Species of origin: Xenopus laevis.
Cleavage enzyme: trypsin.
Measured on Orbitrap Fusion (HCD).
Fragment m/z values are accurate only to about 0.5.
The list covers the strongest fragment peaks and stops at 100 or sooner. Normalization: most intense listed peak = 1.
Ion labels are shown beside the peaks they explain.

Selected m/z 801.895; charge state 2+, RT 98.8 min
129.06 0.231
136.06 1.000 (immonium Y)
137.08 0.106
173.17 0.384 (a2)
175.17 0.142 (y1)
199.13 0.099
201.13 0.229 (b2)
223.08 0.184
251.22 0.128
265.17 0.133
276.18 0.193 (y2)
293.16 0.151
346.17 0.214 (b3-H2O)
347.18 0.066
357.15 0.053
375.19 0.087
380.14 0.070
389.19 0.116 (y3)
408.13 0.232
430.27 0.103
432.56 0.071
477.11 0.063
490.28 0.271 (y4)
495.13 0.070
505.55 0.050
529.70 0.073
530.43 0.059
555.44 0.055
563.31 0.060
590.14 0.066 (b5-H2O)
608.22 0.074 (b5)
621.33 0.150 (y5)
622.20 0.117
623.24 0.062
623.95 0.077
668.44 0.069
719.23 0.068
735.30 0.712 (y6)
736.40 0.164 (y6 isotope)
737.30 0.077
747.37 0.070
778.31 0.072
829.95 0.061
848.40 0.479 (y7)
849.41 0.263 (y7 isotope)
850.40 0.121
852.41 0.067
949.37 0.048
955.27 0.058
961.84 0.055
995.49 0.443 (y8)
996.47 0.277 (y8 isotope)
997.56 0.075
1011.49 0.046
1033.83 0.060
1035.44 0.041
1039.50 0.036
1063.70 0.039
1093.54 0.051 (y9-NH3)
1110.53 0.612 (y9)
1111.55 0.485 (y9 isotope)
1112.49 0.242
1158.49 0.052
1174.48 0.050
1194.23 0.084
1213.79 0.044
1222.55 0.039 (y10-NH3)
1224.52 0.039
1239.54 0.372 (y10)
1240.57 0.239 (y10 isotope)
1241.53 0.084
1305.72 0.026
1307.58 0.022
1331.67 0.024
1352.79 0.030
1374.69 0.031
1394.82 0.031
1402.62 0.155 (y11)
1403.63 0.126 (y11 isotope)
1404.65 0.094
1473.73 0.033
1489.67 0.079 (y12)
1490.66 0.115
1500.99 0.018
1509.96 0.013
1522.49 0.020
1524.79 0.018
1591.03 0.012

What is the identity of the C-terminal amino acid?
R = arginine.

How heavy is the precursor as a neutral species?
M = (m/z − 1.00728) × 2 = 1601.775 Da.

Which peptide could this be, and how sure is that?
LSYEDFLNMTITR (confidence 0.99)